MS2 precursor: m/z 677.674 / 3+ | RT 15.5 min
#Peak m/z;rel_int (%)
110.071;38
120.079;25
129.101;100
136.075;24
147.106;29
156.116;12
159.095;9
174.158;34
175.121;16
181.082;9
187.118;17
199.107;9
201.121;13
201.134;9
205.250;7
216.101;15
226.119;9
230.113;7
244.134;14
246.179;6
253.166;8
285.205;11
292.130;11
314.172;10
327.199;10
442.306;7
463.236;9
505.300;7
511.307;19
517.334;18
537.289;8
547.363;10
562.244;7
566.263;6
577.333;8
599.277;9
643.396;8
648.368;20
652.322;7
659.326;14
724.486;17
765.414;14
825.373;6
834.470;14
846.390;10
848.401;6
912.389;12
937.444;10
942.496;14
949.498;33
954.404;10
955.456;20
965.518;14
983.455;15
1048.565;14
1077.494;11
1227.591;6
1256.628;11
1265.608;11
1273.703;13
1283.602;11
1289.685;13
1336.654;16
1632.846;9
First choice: FGGHYVQGHVDSVATITSR
Estimated probability: 0.99
Close rivals: none in contention
Explained intensity: 29% | Backbone bonds with an ion: 9 of 18 | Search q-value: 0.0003 | Neutral mass: 2030.000 Da
What each peak is:
175.121: y1
577.333: y5
648.368: y6
834.470: y8
949.498: y9
1048.565: y10
1632.846: y15
562.244: b5
846.390: b8
983.455: b9
599.277: b11++
955.456: a9
110.071: Imm-H
120.079: Imm-F
136.075: Imm-Y

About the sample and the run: Proteins were digested with trypsin.